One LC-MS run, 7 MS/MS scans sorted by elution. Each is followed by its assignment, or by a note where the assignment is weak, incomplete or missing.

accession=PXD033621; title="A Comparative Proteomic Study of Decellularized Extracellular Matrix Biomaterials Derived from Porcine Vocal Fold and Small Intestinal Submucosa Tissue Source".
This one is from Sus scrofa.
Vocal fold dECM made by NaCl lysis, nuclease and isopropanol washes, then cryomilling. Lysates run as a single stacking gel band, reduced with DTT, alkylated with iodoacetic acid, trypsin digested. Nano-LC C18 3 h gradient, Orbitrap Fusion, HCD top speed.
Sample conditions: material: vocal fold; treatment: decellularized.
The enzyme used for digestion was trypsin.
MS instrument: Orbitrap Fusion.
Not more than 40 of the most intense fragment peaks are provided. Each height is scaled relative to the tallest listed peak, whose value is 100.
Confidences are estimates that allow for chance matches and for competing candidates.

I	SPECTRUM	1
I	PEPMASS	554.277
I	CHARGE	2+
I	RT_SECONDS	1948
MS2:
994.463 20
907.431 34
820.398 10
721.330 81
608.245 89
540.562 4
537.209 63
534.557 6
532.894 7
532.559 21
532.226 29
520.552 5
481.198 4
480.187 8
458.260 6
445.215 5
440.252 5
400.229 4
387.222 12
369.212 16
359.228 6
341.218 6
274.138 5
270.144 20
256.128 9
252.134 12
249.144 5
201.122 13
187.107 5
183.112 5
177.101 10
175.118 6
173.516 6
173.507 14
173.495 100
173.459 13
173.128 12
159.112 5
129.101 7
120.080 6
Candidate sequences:
1) ISSVLAGGSC(cm)R	confident
Calculated mass: 1106.5390 Da
Intensity explained: 62%
Observed mass: 1106.539 Da
Marked peaks: [(608.245, "y6"), (721.330, "y7"), (537.209, "y5"), (907.431, "y9"), (994.463, "y10"), (270.144, "b3-H2O"), (369.212, "b4-H2O"), (201.122, "b2"), (387.222, "b4"), (173.128, "a2"), (820.398, "y8"), (256.128, "internal SSV-H2O"), (480.187, "y4"), (175.118, "y1"), (341.218, "internal VLAG"), (359.228, "a4"), (445.215, "y9-H2O++"), (183.112, "b2-H2O"), (187.107, "internal SV"), (159.112, "internal SV-CO"), (274.138, "internal SSV")]

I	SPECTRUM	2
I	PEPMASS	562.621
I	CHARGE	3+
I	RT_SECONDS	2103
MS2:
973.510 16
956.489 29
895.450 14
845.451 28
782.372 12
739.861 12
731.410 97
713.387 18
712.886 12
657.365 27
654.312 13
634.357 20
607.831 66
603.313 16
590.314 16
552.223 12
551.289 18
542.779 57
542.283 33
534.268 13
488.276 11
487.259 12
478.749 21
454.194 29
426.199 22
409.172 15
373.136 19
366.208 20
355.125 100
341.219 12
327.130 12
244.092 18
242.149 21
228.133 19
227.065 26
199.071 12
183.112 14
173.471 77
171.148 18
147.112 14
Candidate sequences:
1) EDQVLQQNPPKFDK	confident
Calculated mass: 1684.8420 Da
Intensity explained: 72%
Observed mass: 1684.841 Da
Marked peaks: [(355.125, "b3-H2O"), (731.410, "y6"), (607.831, "y10++"), (542.779, "y9-NH3++"), (542.283, "y9-H2O++"), (956.489, "y8-NH3"), (454.194, "b4-H2O"), (845.451, "y7"), (657.365, "y11++"), (227.065, "b2-H2O"), (242.149, "internal LQ"), (478.749, "y8-NH3++"), (634.357, "y5"), (366.208, "y6++"), (228.133, "internal QV"), (373.136, "b3"), (713.387, "y12-NH3++ 13C"), (244.092, "internal DQ"), (551.289, "y9++"), (973.510, "y8"), (147.112, "y1"), (487.259, "y8++"), (712.886, "y12-NH3++"), (341.219, "internal QVL")]

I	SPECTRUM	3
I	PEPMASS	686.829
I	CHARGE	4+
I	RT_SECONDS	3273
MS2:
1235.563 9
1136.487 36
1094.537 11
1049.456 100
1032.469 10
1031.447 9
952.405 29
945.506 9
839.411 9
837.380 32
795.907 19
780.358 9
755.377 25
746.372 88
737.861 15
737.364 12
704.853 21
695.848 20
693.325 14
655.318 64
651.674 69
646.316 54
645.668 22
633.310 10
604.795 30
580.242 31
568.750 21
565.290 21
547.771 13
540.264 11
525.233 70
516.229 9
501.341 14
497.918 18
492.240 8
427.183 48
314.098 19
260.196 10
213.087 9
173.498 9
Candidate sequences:
1) TNHIGHTGYLNTVTVSPDGSLC(cm)ASGGK	fairly confident
Calculated mass: 2743.2872 Da
Intensity explained: 69%
Organism: Sus scrofa
Observed mass: 2743.287 Da
Marked peaks: [(1049.456, "y11"), (746.372, "b14-H2O++"), (525.233, "y11++"), (655.318, "b12++"), (646.316, "b12-H2O++"), (1136.487, "y12"), (837.380, "y9"), (580.242, "y6"), (604.795, "b11++"), (952.405, "y10"), (755.377, "b14++"), (568.750, "y12++"), (704.853, "b13++"), (695.848, "b13-H2O++"), (795.907, "b15-H2O++"), (693.325, "y7"), (547.771, "b10++"), (1094.537, "b10"), (1031.447, "y11-H2O"), (516.229, "y11-H2O++"), (1235.563, "y13"), (213.087, "internal PD"), (780.358, "y8")]

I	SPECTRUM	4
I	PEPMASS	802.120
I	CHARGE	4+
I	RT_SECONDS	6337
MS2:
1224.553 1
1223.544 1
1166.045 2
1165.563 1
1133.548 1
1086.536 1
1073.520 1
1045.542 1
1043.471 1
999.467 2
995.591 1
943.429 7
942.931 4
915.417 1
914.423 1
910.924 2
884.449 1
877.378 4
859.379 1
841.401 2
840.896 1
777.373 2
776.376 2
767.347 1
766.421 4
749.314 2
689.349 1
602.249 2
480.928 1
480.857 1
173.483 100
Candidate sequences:
1) C(cm)PETLFQPSFIGM(ox)ESAGIHETTYNSIMK	fairly confident
Calculated mass: 3204.4454 Da
Intensity explained: 19%
Observed mass: 3204.451 Da
Marked peaks: [(943.429, "y17++ 13C"), (942.931, "y17++"), (877.378, "b7"), (999.467, "y18++"), (749.314, "b6"), (910.924, "y17-CH4SO++"), (602.249, "b5"), (841.401, "y15++ 13C"), (776.376, "y14++"), (914.423, "y16++"), (840.896, "y15++")]

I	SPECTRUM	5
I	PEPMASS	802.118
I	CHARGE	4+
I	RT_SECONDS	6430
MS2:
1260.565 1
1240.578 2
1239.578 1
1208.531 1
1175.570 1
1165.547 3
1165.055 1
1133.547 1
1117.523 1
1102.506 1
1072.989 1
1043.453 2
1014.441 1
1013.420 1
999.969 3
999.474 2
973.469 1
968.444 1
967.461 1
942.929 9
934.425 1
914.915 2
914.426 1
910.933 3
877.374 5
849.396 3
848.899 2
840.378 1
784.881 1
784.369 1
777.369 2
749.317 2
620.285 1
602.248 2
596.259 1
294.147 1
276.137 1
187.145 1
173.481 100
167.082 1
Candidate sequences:
1) C(cm)PETLFQPSFIGMESAGIHETTYNSIM(ox)K	fairly confident
Calculated mass: 3204.4454 Da
Intensity explained: 32%
Observed mass: 3204.443 Da
Marked peaks: [(942.929, "y17++"), (877.374, "b7"), (999.969, "y18++ 13C"), (910.933, "y17-CH4SO++"), (1165.547, "y21++ 13C"), (849.396, "y15++ 13C"), (749.317, "b6"), (602.248, "b5"), (1043.453, "b9-H2O"), (999.474, "y18++"), (1240.578, "y10 13C"), (848.899, "y15++"), (1239.578, "y10"), (934.425, "y17-NH3++"), (1102.506, "y9"), (1208.531, "b10"), (914.426, "y16++"), (973.469, "y8"), (294.147, "y2"), (1072.989, "y19++"), (784.369, "y14++"), (840.378, "y15-NH3++"), (276.137, "y2-H2O"), (1165.055, "y21++"), (1175.570, "y10-CH4SO"), (620.285, "y10++")]

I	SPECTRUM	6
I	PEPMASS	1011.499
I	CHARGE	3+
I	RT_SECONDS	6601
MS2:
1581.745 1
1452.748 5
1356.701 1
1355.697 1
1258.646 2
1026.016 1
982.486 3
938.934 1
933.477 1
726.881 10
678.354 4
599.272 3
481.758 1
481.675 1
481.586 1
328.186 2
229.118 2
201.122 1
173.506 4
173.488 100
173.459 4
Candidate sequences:
1) ELQNTPDAIPESGVEPPPLDTAWVEATR	tentative
Observed mass: 3031.475 Da
Marked peaks: [(726.881, "y13++"), (1452.748, "y13"), (678.354, "y12++"), (982.486, "b9"), (1258.646, "y11"), (1026.016, "y19++"), (1356.701, "y12 13C"), (933.477, "y8"), (1355.697, "y12")]

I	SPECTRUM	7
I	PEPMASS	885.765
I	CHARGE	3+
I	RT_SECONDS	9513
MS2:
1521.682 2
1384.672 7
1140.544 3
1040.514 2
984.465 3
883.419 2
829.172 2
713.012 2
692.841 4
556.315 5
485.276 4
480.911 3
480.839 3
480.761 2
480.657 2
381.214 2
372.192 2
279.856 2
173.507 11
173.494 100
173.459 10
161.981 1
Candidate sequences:
1) (pyro)-QFLLAAEATDDIPFGVTSNSDVFSK	fairly confident
Calculated mass: 2654.2752 Da
Intensity explained: 19%
Observed mass: 2654.273 Da
Marked peaks: [(1384.672, "y13"), (556.315, "b5"), (692.841, "y13++"), (485.276, "b4"), (984.465, "y9"), (1140.544, "y11"), (372.192, "b3"), (381.214, "y3"), (883.419, "y8")]